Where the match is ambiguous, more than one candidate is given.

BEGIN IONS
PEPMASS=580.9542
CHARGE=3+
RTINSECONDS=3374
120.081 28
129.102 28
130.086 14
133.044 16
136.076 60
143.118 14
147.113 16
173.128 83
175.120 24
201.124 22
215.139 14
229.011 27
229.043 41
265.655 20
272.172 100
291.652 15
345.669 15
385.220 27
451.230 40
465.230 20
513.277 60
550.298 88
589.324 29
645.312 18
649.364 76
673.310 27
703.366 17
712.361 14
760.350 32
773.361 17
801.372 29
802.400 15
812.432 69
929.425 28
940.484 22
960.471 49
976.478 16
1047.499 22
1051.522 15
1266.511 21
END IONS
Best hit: RLDQC(+57.02)QQYVVFER (very high, 99%)
Molecular formula: C75H117N23O23S
Calculated monoisotopic mass: 1739.8413 Da
Cleavages seen: 9 of 12
Peak assignments: 120.08 -> imm F; 133.04 -> imm C(cam); 136.08 -> imm Y; 175.12 -> y1; 385.22 -> b3; 451.23 -> y3; 513.28 -> b4; 550.30 -> y4; 645.31 -> a5; 649.36 -> y5; 673.31 -> b5; 801.37 -> b6; 812.43 -> y6; 929.43 -> b7; 940.48 -> y7; 1051.52 -> y8-NH3

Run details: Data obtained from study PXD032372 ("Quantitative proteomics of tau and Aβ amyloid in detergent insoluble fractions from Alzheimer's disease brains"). Sample species: Homo sapiens. Sample details: material: frontal cortex; clinical group: Alzheimer's disease. Digestion enzyme: trypsin. Instrument and fragmentation method: Orbitrap Eclipse, HCD.